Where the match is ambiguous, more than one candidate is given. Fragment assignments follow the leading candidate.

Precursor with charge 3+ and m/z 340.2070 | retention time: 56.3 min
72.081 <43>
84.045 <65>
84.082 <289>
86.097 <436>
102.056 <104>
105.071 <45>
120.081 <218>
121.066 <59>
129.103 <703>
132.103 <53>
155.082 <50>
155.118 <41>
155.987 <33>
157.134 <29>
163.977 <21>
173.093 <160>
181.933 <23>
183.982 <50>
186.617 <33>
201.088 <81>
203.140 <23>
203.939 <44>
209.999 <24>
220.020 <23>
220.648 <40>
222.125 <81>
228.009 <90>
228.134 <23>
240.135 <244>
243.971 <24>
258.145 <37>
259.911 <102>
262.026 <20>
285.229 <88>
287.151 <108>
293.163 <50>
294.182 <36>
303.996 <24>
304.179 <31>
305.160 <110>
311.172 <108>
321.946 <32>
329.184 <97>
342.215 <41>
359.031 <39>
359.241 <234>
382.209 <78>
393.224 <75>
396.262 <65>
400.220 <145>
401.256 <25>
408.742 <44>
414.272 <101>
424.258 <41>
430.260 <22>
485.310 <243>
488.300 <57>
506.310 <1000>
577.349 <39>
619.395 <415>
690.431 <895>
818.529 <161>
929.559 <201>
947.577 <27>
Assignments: 84.05 = immonium E-H2O | 84.08 = immonium K-NH3 | 86.10 = immonium L/I | 102.06 = immonium E | 120.08 = immonium F | 132.10 = y1 | 173.09 = a2 | 201.09 = b2 | 203.14 = y2 | 240.14 = int. EK-H2O | 258.15 = int. EK | 304.18 = int. FR | 311.17 = b3-H2O | 329.18 = b3 | 342.22 = y3-NH3 | 359.24 = y3 | 382.21 = b4-H2O | 400.22 = b4 | 401.26 = y7-NH3^2 | 408.74 = b7^2 | 488.30 = y4-H2O | 506.31 = y4 | 619.40 = y5 | 690.43 = y6 | 818.53 = y7 | 929.56 = y8-H2O | 947.58 = y8
Sequences that fit:
1. AEKALFRAL [confident]
Modified residues: none; Precursor error: +2.0 ppm; Measured neutral mass: 1017.599 Da

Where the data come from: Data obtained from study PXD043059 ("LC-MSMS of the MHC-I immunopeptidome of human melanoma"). Derived from Homo sapiens. Recorded for this sample: extract: MHC class I immunoprecipitated peptides. There was no protease digestion in this experiment. Instrument | orbitrap.